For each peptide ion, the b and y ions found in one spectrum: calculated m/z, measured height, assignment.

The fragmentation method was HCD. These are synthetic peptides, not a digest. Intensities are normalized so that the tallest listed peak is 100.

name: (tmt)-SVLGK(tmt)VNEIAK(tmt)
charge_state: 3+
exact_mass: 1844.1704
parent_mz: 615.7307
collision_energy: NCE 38
mz: [643.398, 447.313, 658.919, 376.276, 317.202, 416.271, 472.321, 715.461, 560.397, 803.482, 521.855, 529.355, 578.876, 699.940, 764.995, 689.440, 735.458, 902.551, 586.376, 630.408]
y: [100, 71, 59, 53, 47, 47, 47, 47, 41, 41, 35, 35, 35, 35, 29, 24, 24, 24, 12, 12]
ann: ["b8^2", "y2", "y8^2", "y1", "b1", "b2", "b5^2", "y9^2", "y3", "y5", "b6^2", "b3", "b7^2", "b9^2", "y10^2", "y4", "b10^2", "y6", "b4", "y7^2"]

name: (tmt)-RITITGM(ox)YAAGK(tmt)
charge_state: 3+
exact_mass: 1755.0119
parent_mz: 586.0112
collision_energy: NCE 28
mz: [504.334, 626.850, 433.297, 591.331, 575.371, 509.799, 662.368, 738.435, 376.276, 436.282, 407.771, 690.879, 1018.592, 369.721, 300.705, 357.247, 871.556, 288.189]
y: [100, 75, 65, 61, 56, 42, 30, 18, 14, 6, 5, 5, 5, 4, 3, 3, 3, 1]
ann: ["y3", "b9^2", "y2", "b8^2", "y4", "b7^2", "b10^2", "y5", "y1", "b6^2", "b5^2", "b11^2", "b7", "y5^2", "b3^2", "b4^2", "b6", "y4^2"]

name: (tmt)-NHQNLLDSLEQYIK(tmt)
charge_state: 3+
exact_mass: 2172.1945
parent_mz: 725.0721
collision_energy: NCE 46
mz: [362.190, 376.276, 305.169, 481.272, 418.732, 489.360, 344.213, 723.374, 652.423, 609.331, 532.788, 241.140, 836.458, 780.482, 475.274, 1064.569, 909.524, 949.542, 576.304]
y: [100, 49, 42, 40, 29, 27, 22, 17, 15, 14, 8, 6, 6, 5, 4, 4, 3, 2, 1]
ann: ["b4^2", "y1", "b3^2", "b2", "b5^2", "y2", "b1", "b4", "y3", "b3", "b7^2", "b2^2", "b5", "y4", "b6^2", "b7", "y5", "b6", "b8^2"]

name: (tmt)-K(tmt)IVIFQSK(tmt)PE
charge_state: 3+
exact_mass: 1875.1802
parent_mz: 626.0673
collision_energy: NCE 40
mz: [400.294, 350.760, 456.836, 245.113, 294.218, 689.403, 530.370, 594.399, 964.530, 587.428, 799.581, 700.512, 602.371, 817.462, 912.665, 637.915, 1077.614, 1059.733, 1187.792, 148.060, 816.544, 1176.683, 1274.824, 1289.767]
y: [100, 52, 46, 35, 27, 22, 21, 18, 14, 13, 13, 11, 10, 10, 9, 8, 6, 5, 3, 2, 2, 2, 2, 1]
ann: ["b3^2", "b2^2", "b4^2", "y2", "b1^2", "y4", "b5^2", "b6^2", "y6", "b1", "b3", "b2", "y3", "y5", "b4", "b7^2", "y7", "b5", "b6", "y1", "b8^2", "y8", "b7", "y9"]

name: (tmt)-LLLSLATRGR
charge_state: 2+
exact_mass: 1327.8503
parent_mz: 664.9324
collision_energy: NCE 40
mz: [343.254, 456.338, 175.119, 569.422, 232.140, 769.539, 840.576, 549.366, 986.611, 577.877, 760.442, 873.526, 673.410, 388.242, 560.326, 941.623, 493.809, 489.289]
y: [100, 68, 37, 31, 20, 15, 15, 14, 14, 13, 12, 9, 8, 7, 7, 6, 5, 4]
ann: ["b1", "b2", "y1", "b3", "y2", "b5", "b6", "b8^2", "y9", "b9^2", "y7", "y8", "y6", "y3", "y5", "b7", "y9^2", "y4"]